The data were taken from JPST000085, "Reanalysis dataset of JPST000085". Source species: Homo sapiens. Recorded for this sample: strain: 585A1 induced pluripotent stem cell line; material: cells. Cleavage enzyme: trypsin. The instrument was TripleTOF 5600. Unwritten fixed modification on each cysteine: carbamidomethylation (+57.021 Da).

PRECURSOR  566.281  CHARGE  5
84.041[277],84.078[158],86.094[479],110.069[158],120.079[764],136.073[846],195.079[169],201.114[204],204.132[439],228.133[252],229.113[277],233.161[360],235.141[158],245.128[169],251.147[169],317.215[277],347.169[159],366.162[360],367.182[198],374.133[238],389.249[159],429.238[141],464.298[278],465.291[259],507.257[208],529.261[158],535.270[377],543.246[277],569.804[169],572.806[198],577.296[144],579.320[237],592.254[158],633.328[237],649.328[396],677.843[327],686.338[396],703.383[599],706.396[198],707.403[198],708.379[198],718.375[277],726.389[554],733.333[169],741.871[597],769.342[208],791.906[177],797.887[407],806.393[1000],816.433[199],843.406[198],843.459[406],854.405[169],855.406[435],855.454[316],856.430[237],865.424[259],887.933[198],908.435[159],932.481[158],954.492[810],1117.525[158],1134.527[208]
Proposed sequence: VEHINLHPELDGQEYVVEFDFLGK [99%]
Modifications: none
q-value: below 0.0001
Protein: DNA topoisomerase 1 (TOP1, P11387)
Location: 509-532
Neutral mass: 2826.369 Da
Residues the ladder does not order: V1-L6, P8-E9, L10-D11, V17-E18, D20-F21, G23-K24
Annotated peaks: {"immonium L/I": 86.094, "immonium H": 110.069, "immonium F": 120.079, "immonium Y": 136.073, "y2": 204.132, "int. IN": 228.133, "y3": 317.215, "b9++": 535.270, "y5": 579.320, "b11++": 649.328, "b12++": 677.843, "b6": 706.396, "y6-H2O": 708.379, "y6": 726.389, "b13++": 741.871, "b14-NH3++": 797.887, "b14++": 806.393, "b7": 843.459, "b15++": 887.933, "y8": 954.492}